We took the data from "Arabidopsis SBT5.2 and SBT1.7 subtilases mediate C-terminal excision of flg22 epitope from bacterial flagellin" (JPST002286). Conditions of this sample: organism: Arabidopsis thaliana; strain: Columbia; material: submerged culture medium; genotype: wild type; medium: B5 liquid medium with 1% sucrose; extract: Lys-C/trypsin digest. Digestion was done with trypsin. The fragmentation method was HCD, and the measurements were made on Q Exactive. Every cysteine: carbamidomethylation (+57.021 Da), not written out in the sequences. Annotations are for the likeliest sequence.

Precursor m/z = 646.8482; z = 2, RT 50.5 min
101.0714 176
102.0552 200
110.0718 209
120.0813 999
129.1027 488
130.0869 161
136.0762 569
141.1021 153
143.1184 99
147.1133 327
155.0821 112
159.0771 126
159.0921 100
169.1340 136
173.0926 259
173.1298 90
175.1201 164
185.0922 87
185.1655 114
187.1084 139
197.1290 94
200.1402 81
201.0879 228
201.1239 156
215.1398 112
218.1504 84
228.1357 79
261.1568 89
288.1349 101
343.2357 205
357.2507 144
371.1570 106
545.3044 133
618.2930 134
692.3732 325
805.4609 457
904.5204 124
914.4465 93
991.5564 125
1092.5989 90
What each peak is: 175.12 y1, 545.30 y4, 692.37 y5, 805.46 y6, 904.52 y7, 991.56 y8, 1092.60 y9, 201.09 b2, 371.16 b4-H2O, 173.09 a2, 101.07 Q immonium, 102.06 E immonium, 120.08 F immonium
Likeliest peptide: AETSVLFEQLR (secure)
Modified residues: none | Chemical formula: C57H93N15O19 | Intensity explained: 44% | Cleavages seen: 7 of 10